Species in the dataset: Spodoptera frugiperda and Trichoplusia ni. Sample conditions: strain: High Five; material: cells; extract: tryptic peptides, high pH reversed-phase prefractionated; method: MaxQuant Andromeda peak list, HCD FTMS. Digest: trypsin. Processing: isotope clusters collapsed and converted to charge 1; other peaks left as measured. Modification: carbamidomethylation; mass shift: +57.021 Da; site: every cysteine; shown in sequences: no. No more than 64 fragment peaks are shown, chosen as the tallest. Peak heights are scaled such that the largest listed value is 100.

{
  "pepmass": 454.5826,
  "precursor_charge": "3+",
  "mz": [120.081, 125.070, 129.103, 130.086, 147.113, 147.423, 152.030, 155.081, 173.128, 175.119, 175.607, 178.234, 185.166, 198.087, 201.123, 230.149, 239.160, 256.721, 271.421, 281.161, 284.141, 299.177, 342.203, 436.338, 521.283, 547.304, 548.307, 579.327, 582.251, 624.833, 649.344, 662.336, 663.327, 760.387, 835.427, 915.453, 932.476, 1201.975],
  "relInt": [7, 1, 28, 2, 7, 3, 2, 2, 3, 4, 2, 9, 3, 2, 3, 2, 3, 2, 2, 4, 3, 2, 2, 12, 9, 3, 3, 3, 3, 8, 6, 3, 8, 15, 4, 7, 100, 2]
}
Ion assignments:
* 120.081 = imm(F)
* 173.128 = a2
* 175.119 = y1
* 201.123 = b2
* 230.149 = TK internal
* 284.141 = PW internal
* 521.283 = y4
* 624.833 = y10++
* 649.344 = y5
* 835.427 = y6
* 915.453 = y7-NH3
* 932.476 = y7
Potential peptides: {"LSTKPWQQFAR": "99%"}
Modified residues: none | Monoisotopic mass: 1360.7252 Da | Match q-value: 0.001 | Protein match: Uncharacterized protein C05D11.1-like (LOC113501061, A0A7E5WAX2) | Measured neutral mass: 1360.726 Da